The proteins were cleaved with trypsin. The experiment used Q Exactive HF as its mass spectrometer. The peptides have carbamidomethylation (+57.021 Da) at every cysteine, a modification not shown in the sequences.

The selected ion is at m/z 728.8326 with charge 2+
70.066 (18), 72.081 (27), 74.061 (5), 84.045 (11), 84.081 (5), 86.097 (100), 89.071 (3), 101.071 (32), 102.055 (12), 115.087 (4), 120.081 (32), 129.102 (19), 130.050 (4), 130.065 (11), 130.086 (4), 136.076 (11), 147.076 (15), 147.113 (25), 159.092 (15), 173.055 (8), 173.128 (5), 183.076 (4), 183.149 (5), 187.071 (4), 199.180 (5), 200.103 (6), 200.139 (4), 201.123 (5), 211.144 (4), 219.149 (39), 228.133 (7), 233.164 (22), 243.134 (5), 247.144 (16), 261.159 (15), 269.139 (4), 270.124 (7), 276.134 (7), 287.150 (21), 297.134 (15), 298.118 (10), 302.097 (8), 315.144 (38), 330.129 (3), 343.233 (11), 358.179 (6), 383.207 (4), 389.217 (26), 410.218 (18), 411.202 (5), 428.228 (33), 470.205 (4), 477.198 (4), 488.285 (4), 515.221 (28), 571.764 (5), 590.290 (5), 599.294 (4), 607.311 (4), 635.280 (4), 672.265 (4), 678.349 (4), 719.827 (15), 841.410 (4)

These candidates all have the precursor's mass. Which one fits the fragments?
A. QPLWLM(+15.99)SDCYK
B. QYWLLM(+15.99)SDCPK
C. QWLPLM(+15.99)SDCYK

(C)
Count of matched b and y ions: 3 for A, 1 for B and 7 for C.

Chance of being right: 99%
Peak assignments: 147.113 -> y1, 470.205 -> y3, 672.265 -> y5, 515.221 -> y8^2, 571.764 -> y9^2, 315.144 -> b2, 428.228 -> b3, 129.102 -> y1-18, 130.086 -> y1-17, 297.134 -> b2-18, 298.118 -> b2-17, 410.218 -> b3-18, 411.202 -> b3-17, 101.071 -> a1, 287.150 -> a2, 719.827 -> p-18^2, 183.149 -> internal-LP-28, 211.144 -> internal-LP, 358.179 -> internal-PLM(+15.99), 70.066 -> immonium P, 84.045 -> immonium Q-17, 84.081 -> immonium K-17, 86.097 -> immonium L/I, 136.076 -> immonium Y, 159.092 -> immonium W